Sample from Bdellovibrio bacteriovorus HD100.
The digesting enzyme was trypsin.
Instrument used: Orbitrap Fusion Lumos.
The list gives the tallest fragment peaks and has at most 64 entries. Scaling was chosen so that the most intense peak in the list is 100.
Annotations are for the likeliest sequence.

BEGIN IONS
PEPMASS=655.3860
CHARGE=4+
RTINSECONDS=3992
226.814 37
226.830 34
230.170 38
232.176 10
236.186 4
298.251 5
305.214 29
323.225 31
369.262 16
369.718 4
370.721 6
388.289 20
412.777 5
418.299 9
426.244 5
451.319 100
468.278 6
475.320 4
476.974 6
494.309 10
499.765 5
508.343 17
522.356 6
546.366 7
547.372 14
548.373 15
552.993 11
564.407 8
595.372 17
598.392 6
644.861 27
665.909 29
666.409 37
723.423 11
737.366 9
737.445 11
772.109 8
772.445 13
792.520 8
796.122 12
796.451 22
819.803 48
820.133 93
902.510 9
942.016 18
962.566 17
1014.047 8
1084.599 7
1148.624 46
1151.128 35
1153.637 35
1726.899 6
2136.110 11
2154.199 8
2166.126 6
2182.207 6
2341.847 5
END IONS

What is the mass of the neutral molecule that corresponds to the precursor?
The expression (m/z − 1.00728) × 4 evaluates to 2617.515 Da.

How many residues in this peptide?
Number of residues: 15.

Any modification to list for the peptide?
Yes, the following: a TMTpro tag on the N-terminus, a TMTpro tag on K1 and a TMTpro tag on K15.

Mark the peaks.
  451.319 y1 +K[TMTpro]
  508.343 y2 +G
  595.372 y3 +S
  666.409 y4 +A
  737.445 y5 +A
  962.566 y7 +PQ
  665.909 y10++ +VLR
  723.423 y11++ +D
  369.262 b1++ +[TMTpro]-K[TMTpro]
  412.777 b2++ +S
  494.309 b3++ +Y
  644.861 b5++ +WD
  552.993 b8+++ +VLR
  1084.599 b14++
  305.214 whole tag

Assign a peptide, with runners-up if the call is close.
[TMTpro]-K[TMTpro]SYWDVLRPQAASGK[TMTpro] 99%

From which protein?
Transglycosylase SLT domain-containing protein (Bd1220, Q6MNM6), residues 201 to 215.

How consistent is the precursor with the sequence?
The calculated value is m/z 655.3863, and the resulting error is -0.5 ppm.